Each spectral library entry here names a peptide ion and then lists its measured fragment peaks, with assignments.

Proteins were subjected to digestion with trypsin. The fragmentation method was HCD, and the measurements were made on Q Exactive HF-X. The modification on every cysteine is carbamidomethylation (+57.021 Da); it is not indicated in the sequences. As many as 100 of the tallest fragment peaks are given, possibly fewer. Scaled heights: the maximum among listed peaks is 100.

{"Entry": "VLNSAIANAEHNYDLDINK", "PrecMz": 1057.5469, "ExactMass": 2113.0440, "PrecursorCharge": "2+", "mz": [117.497, 120.082, 129.104, 133.088, 147.115, 185.167, 202.085, 213.162, 226.122, 228.138, 240.137, 243.148, 244.133, 261.160, 272.165, 273.124, 300.917, 300.961, 309.186, 327.208, 353.223, 354.181, 368.198, 369.183, 372.192, 374.246, 386.210, 396.232, 412.236, 414.241, 419.674, 457.286, 467.271, 468.255, 482.270, 485.280, 489.273, 539.292, 556.318, 581.336, 598.363, 602.357, 646.326, 652.373, 669.403, 707.902, 717.382, 758.868, 765.444, 782.348, 783.344, 815.404, 852.468, 870.916, 871.418, 880.444, 894.435, 894.945, 911.402, 920.461, 943.454, 951.474, 951.964, 952.528, 994.507, 995.493, 1008.005, 1009.529, 1028.450, 1039.513, 1048.528, 1049.037, 1076.556, 1098.608, 1099.605, 1120.582, 1131.554, 1143.477, 1191.594, 1234.624, 1256.567, 1260.592, 1293.644, 1331.645, 1398.701, 1445.682, 1512.708, 1516.729, 1556.798, 1612.783, 1613.770, 1614.772, 1625.795, 1629.799, 1630.847, 1631.793, 1641.890, 1740.851, 1741.828, 1853.905], "h": [15.2, 9.2, 35.5, 7.8, 19.6, 19.4, 16.7, 25.7, 18.0, 18.5, 11.4, 7.2, 15.7, 100.0, 9.2, 22.0, 20.2, 14.6, 22.3, 22.6, 15.5, 11.3, 10.9, 8.5, 17.4, 45.8, 27.1, 8.2, 9.9, 14.3, 7.9, 8.8, 25.7, 16.7, 7.1, 53.3, 30.4, 7.3, 8.8, 9.1, 17.1, 30.6, 7.9, 8.4, 9.3, 13.5, 14.0, 9.0, 9.1, 7.5, 12.2, 15.5, 31.5, 7.9, 17.4, 11.7, 11.8, 17.3, 19.9, 8.3, 9.8, 26.8, 16.1, 9.7, 20.3, 9.9, 7.6, 13.8, 8.2, 23.1, 15.4, 36.3, 7.2, 9.4, 11.0, 10.9, 30.4, 9.6, 8.0, 9.3, 7.7, 19.8, 10.8, 14.8, 8.9, 29.3, 16.0, 48.3, 19.4, 10.8, 12.7, 17.9, 7.5, 22.5, 20.6, 8.5, 7.1, 19.4, 16.1, 10.0], "label": ["", "", "y1-H2O+", "", "y1+", "a2+", "internal-NS", "b2+", "", "internal-LN", "", "y2-H2O+", "y2-NH3+", "y2+", "internal-SAI", "internal-NSA", "", "", "b3-H2O+", "b3+", "", "", "", "", "", "y3+", "internal-LNSA", "b4-H2O+", "", "b4+", "", "a5+", "b5-H2O+", "b5-NH3+", "", "b5+", "y4+", "", "", "b6-NH3+", "b6+", "y5+", "", "b7-NH3+", "b7+", "", "y6+", "y13++", "b8-H2O+", "", "", "y14++", "", "b16++", "", "y7+", "y16++", "", "", "", "", "y17++", "", "", "y8+", "", "y18++", "", "", "", "p-H2O++", "p-NH3++", "", "", "", "b11+", "y9+", "", "", "b12+", "", "y10+", "", "y11+", "", "y12+", "b14+", "y13+", "", "y14-NH3+", "", "", "b15+", "y14+", "", "", "", "b16+", "", "b17+"]}
P(correct): 99%

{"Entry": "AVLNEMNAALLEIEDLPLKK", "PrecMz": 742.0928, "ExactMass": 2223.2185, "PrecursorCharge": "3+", "mz": [102.057, 120.083, 129.105, 130.088, 133.088, 136.078, 143.120, 147.115, 169.136, 171.115, 175.121, 183.116, 185.168, 185.186, 186.090, 197.132, 199.184, 200.142, 211.110, 211.148, 213.163, 215.143, 226.083, 228.137, 235.097, 239.179, 243.137, 244.096, 257.128, 275.211, 284.202, 300.944, 317.132, 339.170, 339.245, 340.156, 341.224, 353.224, 357.135, 357.181, 370.213, 375.136, 388.170, 395.198, 419.007, 428.161, 458.254, 482.267, 485.351, 500.288, 527.285, 531.305, 543.195, 560.222, 598.440, 610.323, 610.827, 614.231, 628.382, 629.368, 631.260, 659.359, 680.377, 685.867, 691.936, 713.479, 723.462, 727.312, 727.444, 744.346, 783.973, 787.413, 842.516, 849.488, 858.447, 905.501, 914.009, 914.518, 955.597, 962.521, 963.011, 971.034, 972.019, 1019.077, 1023.531, 1027.567, 1066.617, 1084.639, 1086.619, 1099.591, 1197.727, 1219.633, 1220.648, 1271.644, 1310.818, 1311.800, 1381.840, 1452.893, 1566.924, 1697.965], "h": [5.7, 8.3, 16.0, 5.9, 6.7, 6.9, 100.0, 11.7, 5.7, 84.4, 3.9, 7.2, 21.5, 3.9, 5.3, 7.2, 6.4, 8.0, 6.4, 4.3, 11.2, 5.3, 4.7, 21.1, 4.5, 5.9, 6.3, 15.5, 7.3, 8.2, 15.3, 34.1, 4.6, 4.0, 11.1, 4.5, 3.6, 7.6, 4.0, 17.5, 5.1, 6.1, 3.7, 5.7, 7.5, 4.0, 4.7, 5.5, 45.8, 5.4, 3.9, 4.2, 4.8, 7.1, 18.3, 8.3, 10.2, 4.5, 4.3, 7.3, 3.9, 4.5, 6.2, 4.3, 4.0, 17.0, 9.3, 8.1, 5.2, 5.7, 15.9, 6.7, 21.6, 23.2, 15.3, 7.8, 12.7, 18.9, 25.6, 3.9, 5.4, 28.4, 4.3, 3.9, 8.1, 16.6, 6.6, 33.7, 4.7, 4.0, 32.1, 3.8, 4.3, 8.0, 22.0, 11.3, 13.0, 4.9, 5.8, 3.9], "label": ["immonium E", "", "y1-H2O+", "y1-NH3+", "", "", "a2+", "y1+", "", "b2+", "", "", "internal-VL-CO", "", "internal-NA", "", "", "internal-LN-CO", "", "internal-LP", "internal-VL", "internal-LE-CO", "internal-NE-H2O", "internal-LN", "", "", "internal-LE", "internal-NE", "internal-NAA", "y2+", "b3+", "", "internal-MNA", "internal-LNE-H2O", "internal-PLK", "", "", "", "", "internal-LNE", "internal-NAAL", "internal-NEM", "internal-MNAA", "", "", "", "", "", "y4+", "", "b5+", "", "", "", "y5+", "", "", "", "", "", "", "", "", "", "", "", "", "", "", "", "y14++", "", "y7+", "y15++", "", "y16-NH3++", "y16++", "y16++ isotope", "y8+", "y17-NH3++", "", "y17++", "", "y18-NH3++", "", "y18++", "y9-H2O+", "y9+", "", "", "y10+", "", "", "", "y11+", "", "y12+", "y13+", "y14+", "y15+"]}
P(correct): 99%

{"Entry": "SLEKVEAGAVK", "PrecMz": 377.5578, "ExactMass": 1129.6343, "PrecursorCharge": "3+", "mz": [101.109, 102.057, 110.073, 117.068, 120.083, 128.109, 129.104, 130.089, 136.078, 143.120, 147.115, 171.115, 173.131, 175.122, 183.116, 183.152, 184.111, 185.168, 201.127, 209.094, 213.163, 214.121, 215.143, 218.019, 219.152, 222.127, 226.122, 227.104, 228.137, 228.175, 229.122, 240.137, 244.133, 246.185, 248.165, 248.657, 256.171, 258.149, 261.160, 271.180, 277.673, 278.118, 288.207, 300.935, 305.199, 312.180, 313.156, 321.196, 325.192, 327.207, 333.712, 339.207, 343.203, 348.193, 357.220, 359.199, 361.194, 374.244, 392.741, 393.237, 401.253, 401.749, 413.232, 425.269, 428.221, 438.273, 445.285, 447.762, 450.257, 450.753, 456.292, 456.768, 459.263, 461.282, 465.776, 466.266, 496.307, 506.804, 507.295, 515.807, 522.316, 526.318, 542.333, 554.338, 556.317, 558.298, 570.334, 574.328, 575.323, 609.388, 639.354, 641.348, 656.303, 657.360, 673.397, 674.394, 772.392, 801.488, 802.487, 917.524], "h": [2.5, 3.6, 4.1, 2.0, 4.8, 2.5, 100.0, 16.8, 11.2, 3.4, 29.4, 1.9, 79.2, 9.1, 4.5, 2.5, 3.2, 40.4, 17.9, 6.8, 4.5, 3.5, 1.9, 1.8, 2.1, 3.6, 21.7, 1.8, 3.0, 2.0, 7.7, 15.3, 17.7, 6.8, 2.5, 6.6, 2.4, 7.0, 9.1, 2.2, 8.8, 3.3, 4.1, 3.2, 4.2, 3.3, 3.1, 1.8, 4.6, 2.2, 3.7, 5.7, 7.1, 17.3, 6.2, 7.1, 4.9, 6.6, 2.0, 5.1, 7.0, 19.6, 3.6, 10.7, 3.0, 2.9, 9.4, 2.0, 4.2, 6.2, 4.2, 12.3, 36.7, 6.3, 4.0, 2.9, 24.8, 2.2, 3.5, 16.8, 2.1, 7.9, 2.8, 11.8, 3.8, 3.1, 3.6, 12.5, 24.1, 3.6, 2.5, 13.2, 3.0, 3.6, 15.8, 35.4, 2.0, 2.0, 6.9, 9.0], "label": ["immonium K", "immonium E", "", "", "", "", "y1-H2O+", "y1-NH3+", "", "", "y1+", "", "a2+", "", "b2-H2O+", "", "", "", "b2+", "", "", "", "", "", "", "", "", "", "internal-GAV", "y2-H2O+", "", "", "", "y2+", "", "", "", "", "", "", "", "", "", "", "", "", "", "", "", "", "", "", "", "", "y4-NH3+", "", "", "y4+", "y8-NH3++", "", "y8++", "", "", "", "", "", "y5+", "", "", "", "", "y9-H2O++", "", "", "y9++", "", "", "", "", "", "y10++", "", "", "", "y6-H2O+", "", "", "y6+", "", "", "", "", "", "", "y7+", "", "", "y8+", "", ""]}
P(correct): 99%

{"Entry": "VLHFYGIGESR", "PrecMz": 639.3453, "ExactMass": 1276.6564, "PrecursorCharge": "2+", "mz": [102.057, 110.073, 120.083, 129.068, 129.104, 130.089, 136.077, 138.068, 143.120, 147.115, 155.083, 157.063, 159.115, 171.115, 173.095, 173.131, 174.090, 175.122, 183.079, 184.074, 185.131, 185.168, 186.090, 187.110, 187.147, 197.131, 199.183, 201.090, 201.125, 202.085, 203.105, 215.142, 216.101, 229.121, 231.101, 244.169, 251.154, 254.154, 255.149, 256.132, 257.143, 262.155, 265.132, 273.158, 275.212, 282.149, 283.144, 284.124, 284.202, 285.139, 287.104, 300.160, 300.955, 301.155, 302.137, 332.213, 350.224, 355.166, 362.244, 372.194, 393.232, 398.226, 430.195, 448.220, 464.266, 469.299, 475.330, 488.773, 497.294, 524.264, 533.267, 538.316, 561.308, 577.357, 581.829, 589.808, 590.312, 603.317, 618.328, 621.823, 630.347, 692.372, 705.427, 749.405, 776.463, 781.394, 850.454, 863.426, 887.493, 892.489, 905.506, 928.465, 958.525, 961.490, 976.543, 979.498, 1047.540, 1065.526, 1075.614, 1078.562], "h": [8.0, 77.3, 11.8, 4.3, 21.2, 5.7, 7.8, 7.3, 10.5, 13.8, 4.9, 8.1, 5.6, 9.9, 12.6, 8.4, 21.6, 16.4, 4.9, 8.8, 4.5, 18.8, 6.3, 5.8, 5.8, 5.0, 6.5, 23.7, 8.7, 47.6, 5.0, 7.4, 4.8, 9.8, 8.9, 28.4, 12.6, 5.7, 6.6, 4.9, 17.8, 27.1, 4.9, 6.6, 4.9, 5.6, 29.4, 9.0, 5.8, 31.0, 5.9, 7.3, 4.3, 44.5, 4.3, 6.7, 73.8, 5.3, 10.7, 8.6, 4.3, 5.7, 4.7, 12.8, 8.0, 6.5, 7.6, 5.6, 11.2, 7.2, 100.0, 9.9, 6.2, 7.6, 5.7, 7.7, 11.4, 6.3, 37.9, 4.9, 9.9, 5.8, 11.6, 14.5, 23.4, 78.2, 21.9, 5.1, 5.8, 7.6, 25.0, 86.4, 5.0, 4.9, 73.2, 18.3, 4.4, 22.3, 14.8, 6.5], "label": ["immonium E", "immonium H", "immonium F", "", "", "", "immonium Y", "", "internal-GI-CO", "", "", "", "", "internal-GI", "", "", "", "y1+", "", "", "", "a2+", "", "", "", "", "", "", "", "", "", "", "", "", "", "", "internal-LH", "", "", "", "internal-HF-CO", "y2+", "", "", "", "internal-IGE-H2O", "", "", "", "internal-HF", "", "internal-IGE", "", "y6-NH3++", "", "b3-H2O+", "b3+", "", "", "", "", "internal-LHF", "", "y4+", "", "a4+", "", "", "b4+", "y9-H2O++", "y9++", "", "y5+", "", "", "y10++", "", "", "y6+", "", "", "", "", "", "", "y7+", "", "", "b8+", "", "", "y8+", "", "", "", "", "", "y9+", "", ""]}
P(correct): 99%